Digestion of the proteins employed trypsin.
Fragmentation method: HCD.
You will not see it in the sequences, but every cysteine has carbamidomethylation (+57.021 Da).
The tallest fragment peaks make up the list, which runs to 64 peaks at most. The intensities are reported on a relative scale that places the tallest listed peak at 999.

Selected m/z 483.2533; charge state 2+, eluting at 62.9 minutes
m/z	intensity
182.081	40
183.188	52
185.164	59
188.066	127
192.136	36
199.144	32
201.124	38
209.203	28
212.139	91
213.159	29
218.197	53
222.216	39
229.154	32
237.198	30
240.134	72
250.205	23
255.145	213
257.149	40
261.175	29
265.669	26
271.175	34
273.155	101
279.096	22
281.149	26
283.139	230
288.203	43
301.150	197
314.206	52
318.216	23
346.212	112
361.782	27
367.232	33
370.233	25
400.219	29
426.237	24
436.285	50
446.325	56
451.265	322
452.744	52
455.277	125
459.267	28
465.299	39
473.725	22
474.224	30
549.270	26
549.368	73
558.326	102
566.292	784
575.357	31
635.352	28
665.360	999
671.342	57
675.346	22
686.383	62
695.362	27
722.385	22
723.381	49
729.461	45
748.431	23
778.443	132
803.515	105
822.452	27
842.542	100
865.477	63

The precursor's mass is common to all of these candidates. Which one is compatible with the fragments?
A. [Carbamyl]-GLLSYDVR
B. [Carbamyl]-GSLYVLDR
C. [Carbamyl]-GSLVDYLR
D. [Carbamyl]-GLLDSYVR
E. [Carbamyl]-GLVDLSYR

[Carbamyl]-GSLVDYLR, choice C.

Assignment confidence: confident, 99%
Peaks accounted for:
185.164  LV-CO internal
188.066  b2
201.124  SL internal
213.159  LV internal
271.175  y2-NH3
273.155  a3
279.096  DY internal
283.139  b3-H2O
288.203  y2
301.150  b3
400.219  b4
451.265  y3
549.270  y4-NH3
566.292  y4
665.360  y5
778.443  y6
865.477  y7